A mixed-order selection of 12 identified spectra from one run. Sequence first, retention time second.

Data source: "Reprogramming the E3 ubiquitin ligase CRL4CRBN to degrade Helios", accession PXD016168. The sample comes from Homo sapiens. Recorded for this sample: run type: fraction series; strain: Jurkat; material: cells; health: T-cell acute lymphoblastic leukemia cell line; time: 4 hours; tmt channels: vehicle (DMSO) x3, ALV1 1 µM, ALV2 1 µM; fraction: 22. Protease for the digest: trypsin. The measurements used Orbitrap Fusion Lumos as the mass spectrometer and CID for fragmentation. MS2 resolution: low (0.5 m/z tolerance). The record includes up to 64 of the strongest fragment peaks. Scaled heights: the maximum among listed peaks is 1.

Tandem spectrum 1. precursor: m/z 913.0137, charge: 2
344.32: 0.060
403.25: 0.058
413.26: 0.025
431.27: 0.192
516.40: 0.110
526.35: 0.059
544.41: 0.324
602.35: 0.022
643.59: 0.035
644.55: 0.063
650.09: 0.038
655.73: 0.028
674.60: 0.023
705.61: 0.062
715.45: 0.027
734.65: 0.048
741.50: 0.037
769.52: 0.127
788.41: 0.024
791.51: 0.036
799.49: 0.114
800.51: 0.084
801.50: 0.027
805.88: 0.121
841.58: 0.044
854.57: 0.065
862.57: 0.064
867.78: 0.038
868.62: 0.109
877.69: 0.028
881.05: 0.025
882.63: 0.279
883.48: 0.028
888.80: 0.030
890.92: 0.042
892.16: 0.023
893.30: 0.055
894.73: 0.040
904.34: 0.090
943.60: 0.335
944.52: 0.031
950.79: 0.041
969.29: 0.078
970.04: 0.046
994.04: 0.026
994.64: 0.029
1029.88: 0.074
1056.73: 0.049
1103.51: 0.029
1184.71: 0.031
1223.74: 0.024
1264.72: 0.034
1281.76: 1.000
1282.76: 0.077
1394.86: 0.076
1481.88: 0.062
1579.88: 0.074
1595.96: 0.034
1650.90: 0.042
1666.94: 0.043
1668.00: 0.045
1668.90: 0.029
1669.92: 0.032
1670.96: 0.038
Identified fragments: y(5) (602.35), y(6) +L (715.45), y(8) +PM (943.60), y(9) +I (1056.73), y(10) +Q (1184.71), y(11) +P (1281.76), y(12) +L (1394.86), y(13) +S (1481.88), b(1) +[+229.1629]-N (344.32), b(2) +S (431.27), b(3) +L (544.41), b(5) +PQ (769.52), b(6) +I (882.63), b(9) +PML (1223.74), b(12) +NLE (1579.88), b(13) +A (1650.90), y(11)-17 (1264.72), b(2)-18 (413.26), b(3)-18 (526.35), a(2) (403.25), a(3) (516.40), a(6) (854.57), prec-18^2 (904.34), b(6) iso1 (883.48), y(8) iso1 (944.52), y(11) iso1 (1282.76)
Hits:
* [+229.1629]-NSLPQIPMLNLEAR (0.99)
tR = 184.3 min

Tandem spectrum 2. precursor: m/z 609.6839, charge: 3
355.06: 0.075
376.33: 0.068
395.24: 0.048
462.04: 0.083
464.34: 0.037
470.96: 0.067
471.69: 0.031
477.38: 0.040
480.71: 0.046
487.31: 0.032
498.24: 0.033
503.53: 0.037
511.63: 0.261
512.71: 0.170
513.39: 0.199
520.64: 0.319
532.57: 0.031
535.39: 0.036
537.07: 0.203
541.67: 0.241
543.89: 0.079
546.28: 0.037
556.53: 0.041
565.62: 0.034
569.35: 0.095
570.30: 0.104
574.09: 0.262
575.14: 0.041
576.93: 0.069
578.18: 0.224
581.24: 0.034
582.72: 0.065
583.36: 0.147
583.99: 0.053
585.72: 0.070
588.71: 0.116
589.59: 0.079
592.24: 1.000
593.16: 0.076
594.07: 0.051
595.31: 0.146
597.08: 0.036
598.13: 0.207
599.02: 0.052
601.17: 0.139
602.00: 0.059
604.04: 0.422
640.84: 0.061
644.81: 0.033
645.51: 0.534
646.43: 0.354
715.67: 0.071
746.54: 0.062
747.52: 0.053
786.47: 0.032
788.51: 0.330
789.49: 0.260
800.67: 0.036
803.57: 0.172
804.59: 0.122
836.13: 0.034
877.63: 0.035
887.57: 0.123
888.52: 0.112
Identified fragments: y(1) +K[+229.1629] (376.33), y(2) +T (477.38), y(4) +PA (645.51), y(5) +T (746.54), y(6) +G (803.57), y(8)^2 +VH (520.64), y(9)^2 +D (578.18), b(6) (788.51), b(7) +V (887.57), b(9)^2 +HG (541.67), b(10)^2 +T (592.24), y(7)-18^2 (462.04), prec-18^3 (604.04)
Hits:
* [+229.1629]-SVVTGDVHGTPATK[+229.1629] (0.99)
tR = 26.4 min

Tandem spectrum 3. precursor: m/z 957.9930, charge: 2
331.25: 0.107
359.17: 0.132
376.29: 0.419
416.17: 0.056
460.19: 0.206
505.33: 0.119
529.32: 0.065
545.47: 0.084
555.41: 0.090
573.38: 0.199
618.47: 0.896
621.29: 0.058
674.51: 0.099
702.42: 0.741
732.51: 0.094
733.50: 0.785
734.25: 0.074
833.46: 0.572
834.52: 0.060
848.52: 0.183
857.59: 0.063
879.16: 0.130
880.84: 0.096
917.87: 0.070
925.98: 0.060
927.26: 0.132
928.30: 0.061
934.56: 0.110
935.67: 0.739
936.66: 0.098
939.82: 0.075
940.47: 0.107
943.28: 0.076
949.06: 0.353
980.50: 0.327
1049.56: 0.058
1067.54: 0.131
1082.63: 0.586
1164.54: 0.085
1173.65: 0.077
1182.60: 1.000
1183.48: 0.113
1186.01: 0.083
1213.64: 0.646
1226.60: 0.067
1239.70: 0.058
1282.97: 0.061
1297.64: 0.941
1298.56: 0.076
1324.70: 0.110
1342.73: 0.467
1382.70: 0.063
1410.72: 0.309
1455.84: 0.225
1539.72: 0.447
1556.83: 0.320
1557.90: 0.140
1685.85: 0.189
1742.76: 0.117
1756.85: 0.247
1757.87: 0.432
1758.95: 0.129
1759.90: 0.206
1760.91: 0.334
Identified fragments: y(1) +K[+229.1629] (376.29), y(2) +E (505.33), y(3) +I (618.47), y(4) +D (733.50), y(5) +D (848.52), y(6) +S (935.67), y(7) +F (1082.63), y(8) +M (1213.64), y(9) +E (1342.73), y(10) +L (1455.84), y(11) +T (1556.83), b(1) +[+229.1629]-E (359.17), b(2) +T (460.19), b(3) +L (573.38), b(4) +E (702.42), b(5) +M (833.46), b(6) +F (980.50), b(7) +S (1067.54), b(8) +D (1182.60), b(9) +D (1297.64), b(10) +I (1410.72), b(11) +E (1539.72), y(9)-18 (1324.70), b(3)-18 (555.41), b(7)-18 (1049.56), b(8)-18 (1164.54), a(1) (331.25), a(3) (545.47), a(4) (674.51), a(10) (1382.70), prec-18^2 (949.06), b(5) iso1 (834.52), y(6) iso1 (936.66), b(8) iso1 (1183.48), b(9) iso1 (1298.56), y(11) iso1 (1557.90)
Hits:
* [+229.1629]-ETLEMFSDDIEK[+229.1629] (0.99)
tR = 152.7 min

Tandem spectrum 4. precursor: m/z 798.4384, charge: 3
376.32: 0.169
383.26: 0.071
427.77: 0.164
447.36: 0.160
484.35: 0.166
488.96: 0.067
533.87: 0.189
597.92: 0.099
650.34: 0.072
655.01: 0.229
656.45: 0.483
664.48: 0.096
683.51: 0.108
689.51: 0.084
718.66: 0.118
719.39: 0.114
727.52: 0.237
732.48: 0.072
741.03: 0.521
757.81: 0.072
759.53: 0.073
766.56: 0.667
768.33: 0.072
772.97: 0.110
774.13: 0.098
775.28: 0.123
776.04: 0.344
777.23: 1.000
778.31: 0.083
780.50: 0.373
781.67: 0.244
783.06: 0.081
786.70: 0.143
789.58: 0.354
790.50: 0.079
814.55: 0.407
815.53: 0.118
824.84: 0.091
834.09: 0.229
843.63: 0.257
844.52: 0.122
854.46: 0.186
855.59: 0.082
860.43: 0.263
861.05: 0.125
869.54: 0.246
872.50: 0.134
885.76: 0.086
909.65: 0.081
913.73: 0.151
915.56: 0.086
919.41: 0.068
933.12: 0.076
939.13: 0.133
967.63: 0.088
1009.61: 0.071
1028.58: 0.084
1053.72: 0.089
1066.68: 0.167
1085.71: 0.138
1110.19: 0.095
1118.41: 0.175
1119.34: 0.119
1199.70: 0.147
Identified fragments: y(6) (656.45), y(7) +A (727.52), y(8) +S (814.55), y(9) +V (913.73), y(10) +D (1028.58), y(11) +G (1085.71), y(12) +N (1199.70), y(13)^2 +Q (664.48), b(6) (854.46), b(6)^2 (427.77), b(7) +L (967.63), b(7)^2 (484.35), b(8) +V (1066.68), b(8)^2 (533.87), b(9)^2 +Q (597.92), b(10)^2 +N (655.01), b(11)^2 +G (683.51), b(12)^2 +D (741.03), b(14)^2 +VS (834.09), b(15)^2 +A (869.54), b(19)^2 (1053.72), b(20)^2 +L (1110.19), y(8) iso1 (815.53), b(6) iso1 (855.59)
Hits:
* [+229.1629]-DHTSLALVQNGDVSAPSAILR (0.99)
tR = 118.9 min

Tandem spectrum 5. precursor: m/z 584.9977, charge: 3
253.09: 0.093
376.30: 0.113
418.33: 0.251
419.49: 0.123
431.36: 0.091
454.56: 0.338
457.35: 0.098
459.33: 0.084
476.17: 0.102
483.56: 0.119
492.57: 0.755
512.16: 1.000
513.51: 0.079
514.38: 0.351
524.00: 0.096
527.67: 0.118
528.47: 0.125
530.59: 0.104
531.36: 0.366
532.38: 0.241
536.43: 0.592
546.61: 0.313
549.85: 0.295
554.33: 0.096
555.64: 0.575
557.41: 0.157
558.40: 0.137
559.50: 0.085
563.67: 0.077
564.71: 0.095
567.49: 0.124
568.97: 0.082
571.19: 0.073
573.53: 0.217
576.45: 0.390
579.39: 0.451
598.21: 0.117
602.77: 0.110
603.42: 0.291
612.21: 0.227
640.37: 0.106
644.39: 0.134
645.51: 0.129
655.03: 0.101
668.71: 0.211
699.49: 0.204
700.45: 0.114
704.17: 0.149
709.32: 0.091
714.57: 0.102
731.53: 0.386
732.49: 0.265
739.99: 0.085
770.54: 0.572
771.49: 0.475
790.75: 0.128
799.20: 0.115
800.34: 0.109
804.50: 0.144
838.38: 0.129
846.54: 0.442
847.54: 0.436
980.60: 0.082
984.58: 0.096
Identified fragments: y(4) (418.33), y(5) +I (531.36), y(6) +L (644.39), y(7) +S (731.53), y(8) +D (846.54), y(9)^2 +H (492.57), b(2) +[+229.1629]-VQ (457.35), b(4) +EL (699.49), b(5) +A (770.54), b(6)^2 +H (454.56), b(7)^2 +D (512.16), b(8)^2 +S (555.64), b(9)^2 +L (612.21), b(10)^2 +I (668.71), y(5)-18 (513.51), y(5)-17 (514.38), b(11)^2 or y(13)-18^2 (704.17), prec-18^3 (579.39), b(4) iso1 (700.45)
Hits:
* [+229.1629]-VQELAHDSLIAATR (0.99)
tR = 94.5 min

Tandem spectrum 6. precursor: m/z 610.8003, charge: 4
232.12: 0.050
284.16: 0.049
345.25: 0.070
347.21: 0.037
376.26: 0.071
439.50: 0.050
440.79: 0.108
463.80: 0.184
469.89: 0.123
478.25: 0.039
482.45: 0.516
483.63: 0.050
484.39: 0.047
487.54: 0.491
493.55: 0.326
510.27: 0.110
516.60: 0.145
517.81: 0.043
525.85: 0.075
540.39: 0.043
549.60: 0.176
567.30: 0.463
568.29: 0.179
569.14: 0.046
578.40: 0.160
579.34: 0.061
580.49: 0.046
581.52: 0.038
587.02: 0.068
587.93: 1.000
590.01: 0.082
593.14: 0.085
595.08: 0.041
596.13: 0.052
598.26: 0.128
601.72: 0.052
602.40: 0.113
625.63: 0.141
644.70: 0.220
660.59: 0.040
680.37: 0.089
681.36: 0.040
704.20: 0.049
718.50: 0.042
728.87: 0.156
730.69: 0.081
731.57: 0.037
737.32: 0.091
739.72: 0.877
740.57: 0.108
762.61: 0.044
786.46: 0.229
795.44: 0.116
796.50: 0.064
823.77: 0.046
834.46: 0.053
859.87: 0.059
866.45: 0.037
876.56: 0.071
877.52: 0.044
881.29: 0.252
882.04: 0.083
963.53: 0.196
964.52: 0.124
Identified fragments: y(2) +GR (232.12), y(3) +D (347.21), y(4) +Y (510.27), y(5) +G (567.30), y(6) +L (680.37), y(7) +D (795.44), y(8) +A (866.45), y(9) +P (963.53), y(9)^2 (482.45), b(9)^3 (469.89), b(10)^2 +A (739.72), b(10)^3 (493.55), b(12)^3 +PA (549.60), b(13)^2 +D (881.29), b(13)^3 (587.93), b(14)^3 +L (625.63), b(15)^3 +G (644.70), b(17)^3 +YD (737.32), b(5)-18 (876.56), b(10)-18^2 (730.69), b(6)^2 or y(14)^3 (516.60), y(5) iso1 (568.29), y(6) iso1 (681.36), y(7) iso1 (796.50), y(9) iso1 (964.52)
Hits:
* [+229.1629]-RPWPQHQC[+57.0215]SAPADLGYDGR (0.99)
tR = 35.6 min

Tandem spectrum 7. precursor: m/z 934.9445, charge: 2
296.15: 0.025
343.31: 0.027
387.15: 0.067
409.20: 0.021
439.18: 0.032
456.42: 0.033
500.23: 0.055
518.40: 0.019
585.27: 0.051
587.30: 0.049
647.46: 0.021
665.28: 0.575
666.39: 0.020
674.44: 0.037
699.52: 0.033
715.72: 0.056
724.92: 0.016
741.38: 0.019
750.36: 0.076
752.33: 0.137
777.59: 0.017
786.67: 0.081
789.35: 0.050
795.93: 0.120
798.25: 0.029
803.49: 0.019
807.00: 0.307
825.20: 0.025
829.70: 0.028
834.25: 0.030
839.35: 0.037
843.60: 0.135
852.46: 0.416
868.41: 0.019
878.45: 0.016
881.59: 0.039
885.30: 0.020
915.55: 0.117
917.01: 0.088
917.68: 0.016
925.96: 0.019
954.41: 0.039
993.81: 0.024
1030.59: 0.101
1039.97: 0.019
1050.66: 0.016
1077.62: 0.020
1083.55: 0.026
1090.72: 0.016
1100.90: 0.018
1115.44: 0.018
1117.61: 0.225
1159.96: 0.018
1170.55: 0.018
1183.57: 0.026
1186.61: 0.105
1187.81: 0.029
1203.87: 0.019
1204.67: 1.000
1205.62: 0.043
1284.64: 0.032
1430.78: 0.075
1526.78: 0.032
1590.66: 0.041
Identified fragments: y(3) +C[+57.0215]LF (439.18), y(5) +PE (665.28), y(6) +S (752.33), y(7) +S (839.35), y(8) +D (954.41), y(9) +E (1083.55), y(13) (1526.78), b(1) +[+229.1629]-I (343.31), b(2) +L (456.42), b(4) +EN (699.52), b(5) +S (786.67), b(6) +E (915.55), b(7) +D (1030.59), b(8) +S (1117.61), b(9) +S (1204.67), b(11) +PE (1430.78), b(12) +C[+57.0215] (1590.66), y(5)-18 (647.46), b(9)-18 (1186.61), y(5) iso1 (666.39), b(9) iso1 (1205.62)
Hits:
* [+229.1629]-ILENSEDSSPEC[+57.0215]LF (0.99)
tR = 186.6 min

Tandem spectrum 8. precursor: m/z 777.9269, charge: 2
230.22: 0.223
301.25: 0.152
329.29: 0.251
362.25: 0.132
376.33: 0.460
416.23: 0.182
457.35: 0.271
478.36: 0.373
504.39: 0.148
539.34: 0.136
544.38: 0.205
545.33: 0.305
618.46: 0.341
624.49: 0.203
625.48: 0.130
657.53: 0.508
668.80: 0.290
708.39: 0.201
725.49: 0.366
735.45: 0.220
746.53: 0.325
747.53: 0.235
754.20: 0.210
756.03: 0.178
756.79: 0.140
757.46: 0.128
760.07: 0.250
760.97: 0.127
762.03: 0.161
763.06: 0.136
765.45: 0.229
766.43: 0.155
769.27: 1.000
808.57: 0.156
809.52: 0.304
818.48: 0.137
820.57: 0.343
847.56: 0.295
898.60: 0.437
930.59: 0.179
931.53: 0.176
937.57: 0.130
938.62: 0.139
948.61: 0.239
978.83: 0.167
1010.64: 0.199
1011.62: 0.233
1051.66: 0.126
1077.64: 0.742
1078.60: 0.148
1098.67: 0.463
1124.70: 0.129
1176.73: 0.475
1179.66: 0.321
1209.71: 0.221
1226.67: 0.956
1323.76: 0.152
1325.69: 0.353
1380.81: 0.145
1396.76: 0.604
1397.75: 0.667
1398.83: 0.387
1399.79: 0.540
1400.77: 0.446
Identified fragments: y(4) (478.36), y(6) +QE (735.45), y(7) +Y (898.60), y(8) +L (1011.62), y(9) +S (1098.67), y(10) +Q (1226.67), b(1) +[+229.1629]-V (329.29), b(2) +Q (457.35), b(3) +S (544.38), b(4) +L (657.53), b(5) +Y (820.57), b(6) +Q (948.61), b(7) +E (1077.64), b(8) +V (1176.73), b(9) +F (1323.76), b(10) +G (1380.81), y(3)-17 (362.25), y(10)-17 (1209.71), b(6)-18 (930.59), a(1) (301.25), prec-18^2 (769.27), b(7) iso1 (1078.60)
Hits:
* [+229.1629]-VQSLYQEVFGR (0.99)
tR = 168.4 min

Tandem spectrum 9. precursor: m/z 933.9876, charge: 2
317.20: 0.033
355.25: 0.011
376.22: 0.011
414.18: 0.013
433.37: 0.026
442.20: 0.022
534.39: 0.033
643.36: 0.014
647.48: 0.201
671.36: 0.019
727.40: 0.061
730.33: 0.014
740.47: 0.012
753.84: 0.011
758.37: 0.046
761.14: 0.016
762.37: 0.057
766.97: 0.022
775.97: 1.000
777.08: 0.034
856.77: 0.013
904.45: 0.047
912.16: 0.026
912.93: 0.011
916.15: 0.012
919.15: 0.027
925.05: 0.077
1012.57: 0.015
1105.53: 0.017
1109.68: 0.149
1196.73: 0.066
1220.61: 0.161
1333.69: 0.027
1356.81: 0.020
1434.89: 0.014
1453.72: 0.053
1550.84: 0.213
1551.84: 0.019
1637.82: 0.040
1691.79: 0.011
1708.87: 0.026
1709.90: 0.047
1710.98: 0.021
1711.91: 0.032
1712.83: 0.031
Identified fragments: y(2) +GK[+229.1629] (433.37), y(3) +T (534.39), y(4) +L (647.48), y(5) +D (762.37), y(8) +PSY (1109.68), y(9) +S (1196.73), y(11) +PC[+57.0215] (1453.72), y(11)^2 (727.40), y(12) +P (1550.84), y(12)^2 (775.97), b(1) +[+229.1629]-S (317.20), b(4) +PPC[+57.0215] (671.36), b(5) +S (758.37), b(8) +PSY (1105.53), b(9) +D (1220.61), b(10) +L (1333.69), y(12)-18^2 (766.97), prec-18^2 (925.05), y(12) iso1 (1551.84)
Hits:
* [+229.1629]-SPPC[+57.0215]SPSYDLTGK[+229.1629] (0.99)
tR = 72.7 min

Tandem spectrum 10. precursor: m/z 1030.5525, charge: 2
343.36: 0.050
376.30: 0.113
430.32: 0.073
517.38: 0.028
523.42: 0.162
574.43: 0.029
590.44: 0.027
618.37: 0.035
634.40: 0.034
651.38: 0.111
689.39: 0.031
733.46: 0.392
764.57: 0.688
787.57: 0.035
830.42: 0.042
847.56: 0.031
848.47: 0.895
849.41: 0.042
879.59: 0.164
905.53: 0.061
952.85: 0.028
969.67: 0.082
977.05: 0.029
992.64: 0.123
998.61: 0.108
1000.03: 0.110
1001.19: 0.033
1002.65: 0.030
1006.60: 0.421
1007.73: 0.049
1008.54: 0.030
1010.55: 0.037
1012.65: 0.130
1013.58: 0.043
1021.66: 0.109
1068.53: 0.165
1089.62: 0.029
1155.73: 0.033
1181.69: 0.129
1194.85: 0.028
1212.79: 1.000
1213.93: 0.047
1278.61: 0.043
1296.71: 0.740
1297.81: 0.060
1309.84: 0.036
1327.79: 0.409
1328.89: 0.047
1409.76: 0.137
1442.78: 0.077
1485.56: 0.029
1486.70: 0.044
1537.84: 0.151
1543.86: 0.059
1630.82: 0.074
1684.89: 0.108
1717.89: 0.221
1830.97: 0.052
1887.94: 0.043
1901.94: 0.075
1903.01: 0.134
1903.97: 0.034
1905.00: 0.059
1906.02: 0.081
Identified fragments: y(1) +K[+229.1629] (376.30), y(2) +F (523.42), y(3) +Q (651.38), y(4) +L (764.57), y(5) +D (879.59), y(6) +I (992.64), y(7) +Y (1155.73), y(8) +G (1212.79), y(9) +D (1327.79), y(10) +D (1442.78), y(11) +T (1543.86), y(12) +S (1630.82), y(13) +S (1717.89), b(1) +[+229.1629]-L (343.36), b(2) +S (430.32), b(3) +S (517.38), b(4) +T (618.37), b(5) +D (733.46), b(6) +D (848.47), b(7) +G (905.53), b(8) +Y (1068.53), b(9) +I (1181.69), b(10) +D (1296.71), b(11) +L (1409.76), b(12) +Q (1537.84), b(13) +F (1684.89), y(3)-17 (634.40), y(8)-18 (1194.85), y(9)-18 (1309.84), b(6)-18 (830.42), b(10)-18 (1278.61), a(4) (590.44), prec-18^2 (1021.66), b(6) iso1 (849.41), y(8) iso1 (1213.93), b(10) iso1 (1297.81), y(9) iso1 (1328.89)
Hits:
* [+229.1629]-LSSTDDGYIDLQFK[+229.1629] (0.99)
tR = 160.1 min

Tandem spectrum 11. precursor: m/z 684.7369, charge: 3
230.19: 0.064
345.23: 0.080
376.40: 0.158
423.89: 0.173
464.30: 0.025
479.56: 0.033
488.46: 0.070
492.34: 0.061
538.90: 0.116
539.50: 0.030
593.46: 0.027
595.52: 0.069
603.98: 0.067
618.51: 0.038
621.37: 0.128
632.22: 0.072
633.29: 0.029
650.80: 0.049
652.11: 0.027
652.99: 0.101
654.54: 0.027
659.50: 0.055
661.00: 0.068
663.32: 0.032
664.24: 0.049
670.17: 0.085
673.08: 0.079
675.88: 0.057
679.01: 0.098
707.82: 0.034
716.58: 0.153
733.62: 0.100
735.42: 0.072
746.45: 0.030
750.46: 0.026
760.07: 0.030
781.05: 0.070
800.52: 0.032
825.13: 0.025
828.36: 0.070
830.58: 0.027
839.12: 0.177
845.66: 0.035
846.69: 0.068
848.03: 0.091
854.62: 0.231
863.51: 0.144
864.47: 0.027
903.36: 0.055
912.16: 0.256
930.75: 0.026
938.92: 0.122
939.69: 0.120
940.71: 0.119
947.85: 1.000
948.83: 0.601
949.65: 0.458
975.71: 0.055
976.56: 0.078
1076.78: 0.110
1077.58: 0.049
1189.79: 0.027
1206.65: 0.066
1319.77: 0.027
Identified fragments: y(1) +K[+229.1629] (376.40), y(2) +K[+229.1629] (733.62), y(3) +L (846.69), y(4) +E (975.71), y(4)^2 (488.46), y(5) +T (1076.78), y(5)^2 (538.90), y(6) +I (1189.79), y(7)^2 +Q (659.50), y(9)^2 +EN (781.05), y(10)^2 +F (854.62), b(1) +[+229.1629]-D (345.23), b(2) +F (492.34), b(3) +E (621.37), b(4) +N (735.42), b(5) +Q (863.51), b(6) +I (976.56), b(8) +TE (1206.65), b(8)^2 (603.98), b(9) +L (1319.77), b(10)^2 +K[+229.1629] (839.12), a(2) (464.30), a(3) (593.46), y(8)^2 or y(2)-17 (716.58), prec-18^3 (679.01), b(5) iso1 (864.47)
Hits:
* [+229.1629]-DFENQITELK[+229.1629]K[+229.1629] (0.99)
tR = 110.4 min

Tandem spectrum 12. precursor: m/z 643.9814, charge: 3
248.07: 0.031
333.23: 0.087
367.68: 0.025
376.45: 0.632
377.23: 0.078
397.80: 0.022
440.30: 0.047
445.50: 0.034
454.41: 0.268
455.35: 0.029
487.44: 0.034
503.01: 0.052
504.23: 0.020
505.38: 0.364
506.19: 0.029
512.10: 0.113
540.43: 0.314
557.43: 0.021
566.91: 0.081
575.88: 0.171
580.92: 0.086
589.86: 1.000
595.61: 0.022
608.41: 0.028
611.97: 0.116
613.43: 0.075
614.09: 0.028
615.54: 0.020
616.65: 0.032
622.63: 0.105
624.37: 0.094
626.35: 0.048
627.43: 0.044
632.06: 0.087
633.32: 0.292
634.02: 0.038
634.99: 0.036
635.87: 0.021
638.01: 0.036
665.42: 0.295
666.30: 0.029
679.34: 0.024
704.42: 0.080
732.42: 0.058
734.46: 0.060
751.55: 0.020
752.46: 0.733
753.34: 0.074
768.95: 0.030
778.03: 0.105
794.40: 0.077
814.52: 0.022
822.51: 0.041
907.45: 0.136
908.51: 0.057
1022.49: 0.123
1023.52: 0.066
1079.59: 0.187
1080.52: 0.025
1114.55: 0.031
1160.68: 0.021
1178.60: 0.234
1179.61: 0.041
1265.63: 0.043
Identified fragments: y(1) +K[+229.1629] (376.45), y(2) +E (505.38), y(3) +C[+57.0215] (665.42), y(3)^2 (333.23), y(4) +S (752.46), y(9)^2 (626.35), b(4) (679.34), b(5) +D (794.40), b(6) +I (907.45), b(6)^2 (454.41), b(7) +D (1022.49), b(8) +G (1079.59), b(8)^2 (540.43), b(9) +V (1178.60), b(9)^2 (589.86), b(10) +S (1265.63), b(10)^2 (633.32), b(12)^2 +C[+57.0215]E (778.03), y(2)-18 (487.44), b(9)-18 (1160.68), b(9)-18^2 (580.92), b(10)-18^2 (624.37), b(11)-18^2 (704.42), b(12)-18^2 (768.95), b(7)^2 or y(7)^2 (512.10), y(2) iso1 (506.19), y(3) iso1 (666.30), y(4) iso1 (753.34), b(8) iso1 (1080.52), b(9) iso1 (1179.61)
Hits:
* [+229.1629]-SQSM[+15.9949]DIDGVSC[+57.0215]EK[+229.1629] (0.99)
tR = 32.2 min